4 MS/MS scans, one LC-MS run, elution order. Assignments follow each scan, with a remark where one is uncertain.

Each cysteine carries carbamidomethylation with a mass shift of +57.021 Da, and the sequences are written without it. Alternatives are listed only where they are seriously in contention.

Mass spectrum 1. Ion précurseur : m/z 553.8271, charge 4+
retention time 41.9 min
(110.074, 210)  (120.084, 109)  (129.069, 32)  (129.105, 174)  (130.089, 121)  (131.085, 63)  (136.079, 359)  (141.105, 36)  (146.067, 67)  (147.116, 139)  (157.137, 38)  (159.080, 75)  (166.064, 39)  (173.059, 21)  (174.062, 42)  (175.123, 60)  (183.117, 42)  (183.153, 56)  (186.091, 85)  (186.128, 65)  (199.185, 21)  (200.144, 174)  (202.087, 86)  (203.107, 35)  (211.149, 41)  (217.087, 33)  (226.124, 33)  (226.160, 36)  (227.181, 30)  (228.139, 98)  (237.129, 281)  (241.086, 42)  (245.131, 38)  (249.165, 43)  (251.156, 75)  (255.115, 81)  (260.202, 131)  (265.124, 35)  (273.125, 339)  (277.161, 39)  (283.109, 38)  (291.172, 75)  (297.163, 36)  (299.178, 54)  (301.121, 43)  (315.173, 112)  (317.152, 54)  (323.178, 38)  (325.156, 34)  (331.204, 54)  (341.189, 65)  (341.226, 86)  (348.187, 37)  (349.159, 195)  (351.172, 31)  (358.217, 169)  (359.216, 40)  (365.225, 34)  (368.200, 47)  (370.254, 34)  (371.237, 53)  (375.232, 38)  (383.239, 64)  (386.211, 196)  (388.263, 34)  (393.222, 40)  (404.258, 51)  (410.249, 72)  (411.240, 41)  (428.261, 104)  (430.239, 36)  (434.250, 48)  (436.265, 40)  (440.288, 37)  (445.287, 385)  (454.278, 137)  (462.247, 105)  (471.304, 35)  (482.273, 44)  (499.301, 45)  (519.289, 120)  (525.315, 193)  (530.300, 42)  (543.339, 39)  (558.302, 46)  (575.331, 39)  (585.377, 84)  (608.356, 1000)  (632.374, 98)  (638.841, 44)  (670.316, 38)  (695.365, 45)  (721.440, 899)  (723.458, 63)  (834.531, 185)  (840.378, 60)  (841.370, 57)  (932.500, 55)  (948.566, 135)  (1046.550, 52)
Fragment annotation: {"y3+ +QLK": 388.263, "b3+ +RAL": 341.226, "b11++": 632.374, "y8-NH3+": 932.500}
Hits:
- RALLPELRRASN[Deamidated]LLYGQLK (25%)
- RALLPELRRASNLLYGQLK as its M+1 isotope (20%)
- RALLPELRRASNLLYGQ[Deamidated]LK (15%)
- anything else (40%)

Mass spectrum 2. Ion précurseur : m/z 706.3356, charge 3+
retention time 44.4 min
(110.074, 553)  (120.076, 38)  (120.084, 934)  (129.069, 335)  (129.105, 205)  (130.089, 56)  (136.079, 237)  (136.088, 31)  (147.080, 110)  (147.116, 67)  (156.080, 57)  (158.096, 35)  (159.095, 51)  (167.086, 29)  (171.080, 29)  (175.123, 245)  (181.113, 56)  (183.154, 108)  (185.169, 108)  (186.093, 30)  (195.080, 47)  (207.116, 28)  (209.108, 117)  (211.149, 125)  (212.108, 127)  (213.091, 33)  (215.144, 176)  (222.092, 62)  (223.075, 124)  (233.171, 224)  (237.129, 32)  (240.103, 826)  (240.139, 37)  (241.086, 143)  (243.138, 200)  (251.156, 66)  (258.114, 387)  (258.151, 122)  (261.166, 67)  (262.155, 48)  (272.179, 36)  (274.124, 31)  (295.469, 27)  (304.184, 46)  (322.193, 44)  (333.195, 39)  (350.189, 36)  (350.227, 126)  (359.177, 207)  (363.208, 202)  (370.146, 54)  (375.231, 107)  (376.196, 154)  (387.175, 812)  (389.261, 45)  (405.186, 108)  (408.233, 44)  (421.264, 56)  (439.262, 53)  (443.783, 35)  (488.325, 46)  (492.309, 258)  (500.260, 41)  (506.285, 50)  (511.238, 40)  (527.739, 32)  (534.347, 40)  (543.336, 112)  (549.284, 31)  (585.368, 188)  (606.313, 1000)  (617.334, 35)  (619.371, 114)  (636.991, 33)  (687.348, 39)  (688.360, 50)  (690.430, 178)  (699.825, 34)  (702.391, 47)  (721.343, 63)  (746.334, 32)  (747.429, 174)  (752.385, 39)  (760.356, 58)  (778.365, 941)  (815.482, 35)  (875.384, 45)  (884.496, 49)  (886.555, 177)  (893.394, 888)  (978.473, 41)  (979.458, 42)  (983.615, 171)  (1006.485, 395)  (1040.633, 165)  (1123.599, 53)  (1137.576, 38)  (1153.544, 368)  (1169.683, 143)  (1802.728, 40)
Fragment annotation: {"y2+ +SR": 262.155, "y4+ +WT": 549.284, "y10+": 1153.544, "F immonium": 120.084}
Hits:
- PAVYFKEQFLDGDGWTSR as its M+1 isotope (35%)
- PAVYFKEQ[Deamidated]FLDGDGWTSR (10%)
- anything else (55%)
The 1 Da shift has two readings: isotope or deamidation.

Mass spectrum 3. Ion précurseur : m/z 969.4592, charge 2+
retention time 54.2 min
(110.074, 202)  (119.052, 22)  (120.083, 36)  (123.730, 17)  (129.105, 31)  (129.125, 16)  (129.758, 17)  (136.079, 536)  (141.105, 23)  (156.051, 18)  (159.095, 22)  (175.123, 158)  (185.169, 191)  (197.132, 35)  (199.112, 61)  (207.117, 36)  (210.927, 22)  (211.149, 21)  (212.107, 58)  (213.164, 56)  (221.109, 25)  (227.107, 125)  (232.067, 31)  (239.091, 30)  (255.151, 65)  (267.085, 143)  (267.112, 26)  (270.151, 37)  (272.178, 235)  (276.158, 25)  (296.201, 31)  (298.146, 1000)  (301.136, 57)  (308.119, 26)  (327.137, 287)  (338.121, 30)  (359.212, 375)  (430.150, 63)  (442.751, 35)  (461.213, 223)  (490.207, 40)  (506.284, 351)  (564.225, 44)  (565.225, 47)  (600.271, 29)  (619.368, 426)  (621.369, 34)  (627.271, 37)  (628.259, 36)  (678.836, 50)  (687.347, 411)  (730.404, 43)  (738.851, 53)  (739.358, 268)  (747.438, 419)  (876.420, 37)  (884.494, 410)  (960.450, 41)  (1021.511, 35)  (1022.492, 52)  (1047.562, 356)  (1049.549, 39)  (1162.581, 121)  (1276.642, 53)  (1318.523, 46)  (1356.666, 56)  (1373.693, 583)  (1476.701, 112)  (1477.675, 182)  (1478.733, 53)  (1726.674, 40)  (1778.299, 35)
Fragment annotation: {"y5+": 619.368, "y9+": 1162.581, "precursor-H2O++": 960.450, "H immonium": 110.074, "F immonium": 120.083}
Hits:
- GLAYCPNDYHQLFSPR (60%)
- anything else (40%)

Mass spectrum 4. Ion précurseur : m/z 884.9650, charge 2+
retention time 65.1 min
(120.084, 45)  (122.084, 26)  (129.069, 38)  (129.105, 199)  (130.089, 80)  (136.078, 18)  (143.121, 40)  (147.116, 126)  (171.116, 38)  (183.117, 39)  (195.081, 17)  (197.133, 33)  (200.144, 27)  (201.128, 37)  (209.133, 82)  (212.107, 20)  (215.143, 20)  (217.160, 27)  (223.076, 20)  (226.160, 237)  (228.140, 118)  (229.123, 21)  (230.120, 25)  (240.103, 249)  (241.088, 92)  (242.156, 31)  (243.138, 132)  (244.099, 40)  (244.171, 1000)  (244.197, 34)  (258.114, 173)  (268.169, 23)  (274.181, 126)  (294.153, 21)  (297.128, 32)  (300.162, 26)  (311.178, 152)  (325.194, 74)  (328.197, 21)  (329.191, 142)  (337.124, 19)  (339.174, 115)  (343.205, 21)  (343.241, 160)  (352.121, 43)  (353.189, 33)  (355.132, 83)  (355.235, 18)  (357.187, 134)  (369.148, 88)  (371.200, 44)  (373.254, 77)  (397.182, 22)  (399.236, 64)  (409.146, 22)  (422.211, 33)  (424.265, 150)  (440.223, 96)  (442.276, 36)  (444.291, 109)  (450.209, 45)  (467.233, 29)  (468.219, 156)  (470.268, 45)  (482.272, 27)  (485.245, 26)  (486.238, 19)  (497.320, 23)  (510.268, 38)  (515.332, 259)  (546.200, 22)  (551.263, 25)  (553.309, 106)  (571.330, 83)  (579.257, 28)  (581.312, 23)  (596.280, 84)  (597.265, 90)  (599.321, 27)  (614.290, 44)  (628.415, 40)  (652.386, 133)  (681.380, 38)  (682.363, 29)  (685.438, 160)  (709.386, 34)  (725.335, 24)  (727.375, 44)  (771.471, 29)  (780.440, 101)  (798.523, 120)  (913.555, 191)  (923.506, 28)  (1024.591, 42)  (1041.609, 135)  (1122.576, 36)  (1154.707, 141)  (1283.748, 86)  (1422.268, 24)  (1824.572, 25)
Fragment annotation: {"y1+ +K": 147.116, "y2+ +P": 244.171, "y3+ +V": 343.241, "y4+ +T": 444.291, "y5+ +A": 515.332, "y6+ +I": 628.415, "y7+ +G": 685.438, "y8+ +L": 798.523, "y9+ +D": 913.555, "y10+ +Q": 1041.609, "y11+ +L": 1154.707, "y12+ +E": 1283.748, "b3+ +GGL": 228.140, "b4+ +E": 357.187, "b5+ +Q": 485.245, "b6+ +E": 614.290, "b7+ +L": 727.375, "y1-H2O+": 129.105, "y1-NH3+": 130.089, "y2-H2O+": 226.160, "y5-H2O+": 497.320, "y10-NH3+": 1024.591, "b4-H2O+": 339.174, "b5-H2O+": 467.233, "b5-NH3+": 468.219, "b6-H2O+": 596.280, "b6-NH3+": 597.265, "a3+": 200.144, "a4+": 329.191}
Hits:
- GGLEQELQDLGIATVPK as its M+1 isotope (80%)
- GGLEQELQ[Deamidated]DLGIATVPK (5%)
- anything else (15%)

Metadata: The sample material stems from Homo sapiens. Fragmentation = HCD.